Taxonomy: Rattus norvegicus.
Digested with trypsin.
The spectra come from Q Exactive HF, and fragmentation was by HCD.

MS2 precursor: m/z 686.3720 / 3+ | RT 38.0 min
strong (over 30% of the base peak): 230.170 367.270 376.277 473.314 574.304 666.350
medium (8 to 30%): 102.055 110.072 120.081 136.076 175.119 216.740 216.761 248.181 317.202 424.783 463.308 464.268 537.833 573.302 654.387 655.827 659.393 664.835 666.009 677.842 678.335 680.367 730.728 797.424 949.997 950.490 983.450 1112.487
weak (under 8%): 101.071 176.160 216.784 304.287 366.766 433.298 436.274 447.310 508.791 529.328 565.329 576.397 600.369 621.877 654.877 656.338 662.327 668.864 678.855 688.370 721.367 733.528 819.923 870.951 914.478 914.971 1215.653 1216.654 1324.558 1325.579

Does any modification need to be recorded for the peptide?
Yes, it bears a TMT 6/10/11-plex tag on the N-terminus, carbamidomethylation on C4, deamidation on N9, a TMT 6/10/11-plex tag on K10 and a TMT 6/10/11-plex tag on K11.

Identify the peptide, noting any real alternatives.
1) (+229.16)-SFPC(+57.02)FDEPN(+0.98)K(+229.16)K(+229.16) (prob. 0.99)

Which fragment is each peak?
230.170 cleaved tag; 367.270 y2 2+; 376.277 y1; 473.314 y4 2+; 537.833 y5 2+; 797.424 y9 2+; 983.450 b6; 464.268 b2; 317.202 b1; 120.081 imm. F; 680.367 p-H2O 3+; 424.783 y3 2+; 1112.487 b7; 102.055 imm. E; 1324.558 b9; 721.367 b4; 733.528 y2; 870.951 y10 2+; 436.274 a2; 529.328 y5-NH3 2+

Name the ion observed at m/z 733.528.
The m/z 733.528 peak is y2, meaning the last 2 residues (KK), charge 1+.